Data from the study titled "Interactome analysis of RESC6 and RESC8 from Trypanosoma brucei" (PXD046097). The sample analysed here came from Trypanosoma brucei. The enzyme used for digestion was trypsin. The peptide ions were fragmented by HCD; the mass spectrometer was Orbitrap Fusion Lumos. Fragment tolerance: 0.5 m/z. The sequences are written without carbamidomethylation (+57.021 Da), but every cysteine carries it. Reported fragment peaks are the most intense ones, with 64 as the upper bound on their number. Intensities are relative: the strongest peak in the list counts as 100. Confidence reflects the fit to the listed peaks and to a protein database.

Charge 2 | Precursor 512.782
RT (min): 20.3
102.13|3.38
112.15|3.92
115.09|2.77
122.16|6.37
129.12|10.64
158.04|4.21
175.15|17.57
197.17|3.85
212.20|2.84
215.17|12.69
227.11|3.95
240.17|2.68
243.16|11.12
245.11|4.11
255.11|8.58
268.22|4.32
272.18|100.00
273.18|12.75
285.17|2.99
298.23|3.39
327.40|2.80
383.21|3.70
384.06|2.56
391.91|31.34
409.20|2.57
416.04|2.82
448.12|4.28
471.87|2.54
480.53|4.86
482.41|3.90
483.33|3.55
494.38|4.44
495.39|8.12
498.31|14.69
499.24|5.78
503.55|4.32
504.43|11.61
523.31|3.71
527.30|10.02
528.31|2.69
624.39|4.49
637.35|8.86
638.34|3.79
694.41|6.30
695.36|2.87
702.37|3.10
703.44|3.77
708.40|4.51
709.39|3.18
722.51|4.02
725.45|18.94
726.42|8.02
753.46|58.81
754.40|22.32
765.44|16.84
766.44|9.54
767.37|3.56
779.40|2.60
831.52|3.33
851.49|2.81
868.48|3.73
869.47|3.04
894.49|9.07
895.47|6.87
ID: LEAGRPEPR
Conf.: firm, 98%
Chemical formula: C43H73N15O14; Monoisotopic mass: 1023.5461 Da; Protein: Uncharacterized protein (30M24.175, Q586S4); Location: 408-416; Precursor neutral mass: 1023.549 Da
Marked peaks:
175.15 y_1+
215.17 a_2+
243.16 b_2+
255.11 y_2-NH3+ or b_5-H2O++
272.18 y_2+
391.91 y_7++
498.31 y_4+
499.24 y_4+ isotope
527.30 b_5+
528.31 b_5+ isotope
624.39 b_6+
637.35 y_5-NH3+
638.34 y_5-NH3+ isotope
694.41 y_6-NH3+
695.36 y_6-NH3+ isotope
725.45 a_7+
753.46 b_7+
754.40 b_7+ isotope
765.44 y_7-NH3+
766.44 y_7-NH3+ isotope
894.49 y_8-NH3+